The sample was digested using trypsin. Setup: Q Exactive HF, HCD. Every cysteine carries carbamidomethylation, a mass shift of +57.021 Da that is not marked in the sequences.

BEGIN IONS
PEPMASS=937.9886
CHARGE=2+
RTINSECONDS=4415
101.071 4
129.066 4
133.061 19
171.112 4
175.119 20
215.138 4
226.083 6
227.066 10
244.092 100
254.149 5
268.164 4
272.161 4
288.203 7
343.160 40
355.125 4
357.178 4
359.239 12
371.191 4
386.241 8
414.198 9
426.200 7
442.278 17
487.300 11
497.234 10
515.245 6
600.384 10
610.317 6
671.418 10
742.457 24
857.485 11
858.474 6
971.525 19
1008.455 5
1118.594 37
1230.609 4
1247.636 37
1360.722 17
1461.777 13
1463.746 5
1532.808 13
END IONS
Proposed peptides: {"DQVATLEFNDAALQALR": "firm"}
Formula: C81H131N23O28
Error: +4.9 ppm
Neutral mass: 1873.963 Da
Marked peaks: 175.119 y1; 288.203 y2; 359.239 y3; 487.300 y4; 600.384 y5; 671.418 y6; 742.457 y7; 857.485 y8; 971.525 y9; 1118.594 y10; 1247.636 y11; 1360.722 y12; 1461.777 y13; 1532.808 y14; 244.092 b2; 343.160 b3; 414.198 b4; 515.245 b5; 1230.609 y11-NH3; 226.083 b2-H2O; 227.066 b2-NH3; 497.234 b5-H2O; 610.317 b6-H2O; 171.112 int(VA); 215.138 int(TL); 254.149 int(VAT-H2O); 272.161 int(VAT); 371.191 int(DAAL); 101.071 Imm-Q